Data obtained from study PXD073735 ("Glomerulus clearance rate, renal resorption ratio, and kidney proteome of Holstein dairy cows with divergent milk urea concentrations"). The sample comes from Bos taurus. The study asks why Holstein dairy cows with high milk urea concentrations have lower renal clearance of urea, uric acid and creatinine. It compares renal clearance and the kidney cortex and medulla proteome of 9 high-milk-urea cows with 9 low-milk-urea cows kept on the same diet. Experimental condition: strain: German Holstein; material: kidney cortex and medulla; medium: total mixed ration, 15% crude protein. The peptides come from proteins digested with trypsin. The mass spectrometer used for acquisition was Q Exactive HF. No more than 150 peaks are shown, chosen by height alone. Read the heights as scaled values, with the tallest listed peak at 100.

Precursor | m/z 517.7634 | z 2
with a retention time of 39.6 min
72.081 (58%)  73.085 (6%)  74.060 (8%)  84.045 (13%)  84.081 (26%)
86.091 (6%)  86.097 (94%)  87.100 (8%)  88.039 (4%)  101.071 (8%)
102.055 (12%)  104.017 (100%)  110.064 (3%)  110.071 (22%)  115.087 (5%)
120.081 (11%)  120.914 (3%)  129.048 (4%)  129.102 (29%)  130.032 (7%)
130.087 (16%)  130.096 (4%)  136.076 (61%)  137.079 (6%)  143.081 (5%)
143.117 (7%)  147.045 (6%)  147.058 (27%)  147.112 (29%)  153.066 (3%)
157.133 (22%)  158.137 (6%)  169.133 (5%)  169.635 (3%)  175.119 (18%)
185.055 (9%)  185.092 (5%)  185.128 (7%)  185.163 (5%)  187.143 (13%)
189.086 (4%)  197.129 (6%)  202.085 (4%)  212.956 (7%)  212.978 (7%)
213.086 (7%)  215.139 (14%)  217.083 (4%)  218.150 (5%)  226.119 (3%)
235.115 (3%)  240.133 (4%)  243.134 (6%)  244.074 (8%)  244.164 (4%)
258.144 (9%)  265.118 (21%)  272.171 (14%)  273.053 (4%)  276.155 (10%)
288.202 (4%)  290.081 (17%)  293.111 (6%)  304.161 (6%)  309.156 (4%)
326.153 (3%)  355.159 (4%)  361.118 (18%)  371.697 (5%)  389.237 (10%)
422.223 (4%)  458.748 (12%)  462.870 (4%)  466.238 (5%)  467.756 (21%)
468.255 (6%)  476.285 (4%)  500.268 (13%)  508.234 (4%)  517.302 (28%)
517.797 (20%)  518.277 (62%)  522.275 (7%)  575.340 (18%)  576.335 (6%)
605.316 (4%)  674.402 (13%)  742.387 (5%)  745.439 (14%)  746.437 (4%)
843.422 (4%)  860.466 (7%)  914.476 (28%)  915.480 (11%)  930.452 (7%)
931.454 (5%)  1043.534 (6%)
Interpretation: C(+71.04)DAVSVLEK
Match probability: 99%
Modified residues: propionamide on C1 | Chemical formula: C43H75N11O16S | Monoisotopic mass: 1033.5114 Da | Precursor error: +0.8 ppm | Bonds covered: 7 of 8 | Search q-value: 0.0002 | Protein match: Dynein light intermediate chain (DYNC1LI2, A0AAA9TTF2) | Observed mass: 1033.512 Da | Order not fixed by the main ion series: S5-V6
Fragment matches:
147.11  y1
276.16  y2
389.24  y3
575.34  y5
674.40  y6
745.44  y7
860.47  y8
290.08  b2
361.12  b3
129.10  y1-H2O
130.09  y1-NH3
258.14  y2-H2O
422.22  y8-NH3 2+
147.06  a1
72.08  immonium V
84.05  immonium E-H2O
84.08  immonium K-NH3
86.10  immonium L/I
88.04  immonium D
102.06  immonium E
73.09  immonium V iso1
87.10  immonium L/I iso1
746.44  y7 iso1